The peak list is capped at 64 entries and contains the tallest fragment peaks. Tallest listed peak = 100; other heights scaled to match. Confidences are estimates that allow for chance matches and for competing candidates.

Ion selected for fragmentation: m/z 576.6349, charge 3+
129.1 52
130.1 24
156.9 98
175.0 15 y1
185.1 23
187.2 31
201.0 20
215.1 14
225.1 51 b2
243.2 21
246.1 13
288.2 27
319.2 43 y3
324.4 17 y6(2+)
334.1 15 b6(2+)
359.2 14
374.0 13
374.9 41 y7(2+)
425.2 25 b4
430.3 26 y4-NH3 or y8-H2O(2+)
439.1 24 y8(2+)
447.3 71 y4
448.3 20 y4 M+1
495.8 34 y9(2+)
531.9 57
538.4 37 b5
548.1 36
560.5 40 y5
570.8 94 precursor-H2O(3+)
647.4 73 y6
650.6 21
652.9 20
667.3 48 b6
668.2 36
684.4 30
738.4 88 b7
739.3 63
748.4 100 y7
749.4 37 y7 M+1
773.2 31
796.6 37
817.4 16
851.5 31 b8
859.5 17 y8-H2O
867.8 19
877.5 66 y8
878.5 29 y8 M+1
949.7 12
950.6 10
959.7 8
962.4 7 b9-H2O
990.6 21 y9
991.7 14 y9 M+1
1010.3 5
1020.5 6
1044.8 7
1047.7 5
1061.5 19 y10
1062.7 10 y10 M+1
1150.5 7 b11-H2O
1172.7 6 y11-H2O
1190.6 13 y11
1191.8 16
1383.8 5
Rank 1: HSEALEALETSIKGSR (0.99)
PTMs: none
Formula: C72H122N22O27
Mass error: -1.2 ppm
Explained intensity: 59%
Bond coverage: 12 of 15
Residues the ladder does not order: H1-S2, E3-A4, G14-S15

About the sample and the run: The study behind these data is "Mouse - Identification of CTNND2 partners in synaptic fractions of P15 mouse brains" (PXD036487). The sample derives from Mus musculus. Sample details: strain: Swiss; material: brain synaptic membrane fraction; time: postnatal day 15. The protease here was trypsin. Mass spectrometer: Orbitrap Fusion. Fragmentation method: HCD. Fragment masses are of low resolution, good to about 0.5 m/z.